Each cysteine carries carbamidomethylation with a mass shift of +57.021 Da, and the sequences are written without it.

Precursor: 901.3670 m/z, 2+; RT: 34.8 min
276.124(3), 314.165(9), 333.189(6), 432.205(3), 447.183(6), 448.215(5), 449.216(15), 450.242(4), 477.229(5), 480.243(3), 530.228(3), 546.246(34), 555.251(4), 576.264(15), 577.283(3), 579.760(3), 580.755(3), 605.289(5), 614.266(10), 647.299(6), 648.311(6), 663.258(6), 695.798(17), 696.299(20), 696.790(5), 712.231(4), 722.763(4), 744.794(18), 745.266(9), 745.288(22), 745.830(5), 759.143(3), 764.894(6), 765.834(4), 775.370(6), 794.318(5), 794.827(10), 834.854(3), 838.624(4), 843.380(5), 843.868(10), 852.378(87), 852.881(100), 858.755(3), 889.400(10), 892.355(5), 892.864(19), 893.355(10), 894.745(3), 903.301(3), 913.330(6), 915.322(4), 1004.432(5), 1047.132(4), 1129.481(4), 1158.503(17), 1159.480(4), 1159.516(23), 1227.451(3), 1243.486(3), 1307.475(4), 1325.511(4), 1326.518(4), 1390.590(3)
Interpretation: VDVYS(+79.97)PGDNQAQDWK [confident]
Monoisotopic mass: 1800.7356 Da; Precursor mass error: -9.0 ppm; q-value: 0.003; Order taken from the database: V1-D2, P6-G7, W14-K15
Identified fragments:
* 852.881 = prec-H3PO4²⁺+i
* 852.378 = prec-H3PO4²⁺
* 546.246 = b(5)-H3PO4
* 1159.516 = y(10)+i
* 745.288 = y(12)²⁺+i
* 696.299 = y(12)-H3PO4²⁺+i
* 892.864 = prec-NH3²⁺
* 744.794 = y(12)²⁺
* 1158.503 = y(10)
* 695.798 = y(12)-H3PO4²⁺
* 576.264 = y(4)
* 614.266 = y(11)-H3PO4²⁺
* 889.400 = y(7)
* 314.165 = b(3)
* 913.330 = b(8)
* 647.299 = y(5)
* 775.370 = y(6)
* 663.258 = y(11)²⁺
* 333.189 = y(2)
* 448.215 = y(3)
* 1004.432 = y(8)
* 794.318 = y(13)²⁺
* 892.355 = prec-H2O²⁺
* 477.229 = b(4)
* 1326.518 = y(11)+i
* 1325.511 = y(11)
* 1307.475 = y(11)-H2O
* 579.760 = y(10)²⁺
* 1390.590 = y(12)-H3PO4

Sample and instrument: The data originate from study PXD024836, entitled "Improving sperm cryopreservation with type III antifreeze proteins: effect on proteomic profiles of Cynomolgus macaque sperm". The sample: organism: Macaca fascicularis; material: sperm. Digested with trypsin. Instrument for these spectra: timsTOF Pro.